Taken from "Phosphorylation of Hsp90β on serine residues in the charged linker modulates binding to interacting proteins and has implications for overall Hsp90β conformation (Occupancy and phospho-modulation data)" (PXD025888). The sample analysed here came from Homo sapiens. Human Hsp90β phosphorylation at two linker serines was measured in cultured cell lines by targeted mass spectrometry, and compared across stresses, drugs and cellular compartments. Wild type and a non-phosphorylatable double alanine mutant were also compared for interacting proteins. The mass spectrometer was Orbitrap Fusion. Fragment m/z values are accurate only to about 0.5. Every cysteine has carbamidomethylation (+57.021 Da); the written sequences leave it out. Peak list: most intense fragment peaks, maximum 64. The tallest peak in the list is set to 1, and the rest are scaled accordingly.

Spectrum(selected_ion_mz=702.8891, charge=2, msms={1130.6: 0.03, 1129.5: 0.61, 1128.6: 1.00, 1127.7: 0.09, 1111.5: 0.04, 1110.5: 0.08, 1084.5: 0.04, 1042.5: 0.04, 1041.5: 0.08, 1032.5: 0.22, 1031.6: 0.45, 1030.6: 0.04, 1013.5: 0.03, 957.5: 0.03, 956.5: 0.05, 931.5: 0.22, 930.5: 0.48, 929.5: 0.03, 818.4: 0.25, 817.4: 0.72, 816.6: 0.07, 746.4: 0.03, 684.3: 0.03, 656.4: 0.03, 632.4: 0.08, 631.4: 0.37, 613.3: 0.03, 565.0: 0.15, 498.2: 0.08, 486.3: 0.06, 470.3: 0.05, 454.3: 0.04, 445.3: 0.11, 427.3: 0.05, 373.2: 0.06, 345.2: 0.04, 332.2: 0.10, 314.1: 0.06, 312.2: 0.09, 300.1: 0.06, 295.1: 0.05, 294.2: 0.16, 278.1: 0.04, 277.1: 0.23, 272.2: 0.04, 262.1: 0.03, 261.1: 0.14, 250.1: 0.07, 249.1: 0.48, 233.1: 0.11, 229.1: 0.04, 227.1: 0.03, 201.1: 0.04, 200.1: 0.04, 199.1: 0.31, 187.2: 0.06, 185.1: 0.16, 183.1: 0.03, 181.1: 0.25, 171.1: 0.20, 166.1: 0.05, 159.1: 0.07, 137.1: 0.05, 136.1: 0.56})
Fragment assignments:
y1+	185.1
y2+	332.2
y3+	445.3
y4+	631.4
y5+	817.4
y6+	930.5
y7+	1031.6
y8+	1128.6
y8++	565.0
b2+	277.1
y2-H2O+	314.1
y3-H2O+	427.3
y4-H2O+	613.3
y7-H2O+	1013.5
a2+	249.1
imm. Y	136.1
imm. W	159.1
y4+ isotope	632.4
y5+ isotope	818.4
y6+ isotope	931.5
y7+ isotope	1032.5
y8+ isotope	1129.5
Peptide matches:
  IYPTIWWLFR[Label:13C(6)15N(4)] (confident, 99%)
Chemical formula: C67[13C]6H99N11[15N]4O13 | Bonds covered: 8 of 9 | Measured neutral mass: 1403.764 Da | Order not fixed by the main ion series: I1-Y2